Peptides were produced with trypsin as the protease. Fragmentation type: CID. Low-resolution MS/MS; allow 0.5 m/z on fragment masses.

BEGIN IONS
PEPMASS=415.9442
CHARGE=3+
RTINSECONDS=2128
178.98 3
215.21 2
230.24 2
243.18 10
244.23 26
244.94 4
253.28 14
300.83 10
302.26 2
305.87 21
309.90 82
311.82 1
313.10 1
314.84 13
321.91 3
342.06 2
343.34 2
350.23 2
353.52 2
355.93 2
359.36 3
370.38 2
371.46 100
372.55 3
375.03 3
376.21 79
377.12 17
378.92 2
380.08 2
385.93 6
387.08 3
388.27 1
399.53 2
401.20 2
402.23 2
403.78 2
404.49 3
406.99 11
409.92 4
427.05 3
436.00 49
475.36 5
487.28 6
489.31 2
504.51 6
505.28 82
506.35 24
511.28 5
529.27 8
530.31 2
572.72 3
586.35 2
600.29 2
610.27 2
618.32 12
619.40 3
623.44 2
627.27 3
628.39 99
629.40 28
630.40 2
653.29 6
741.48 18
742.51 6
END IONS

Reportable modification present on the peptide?
Yes. To be listed: a TMT 6/10/11-plex tag on the N-terminus and a TMT 6/10/11-plex tag on K7.

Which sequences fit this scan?
[TMT6plex]-VVTVLEK[TMT6plex], 0.95

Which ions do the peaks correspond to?
253.28 y2 2+, 305.87 b4-H2O 2+, 309.90 y3 2+, 314.84 b4 2+, 371.46 b5 2+, 376.21 y1, 377.12 y1 M+1, 436.00 b6 2+, 487.28 y2-H2O, 505.28 y2, 506.35 y2 M+1, 511.28 b3-H2O, 529.27 b3, 530.31 b3 M+1, 618.32 y3, 619.40 y3 M+1, 628.39 b4, 629.40 b4 M+1, 741.48 b5, 742.51 b5 M+1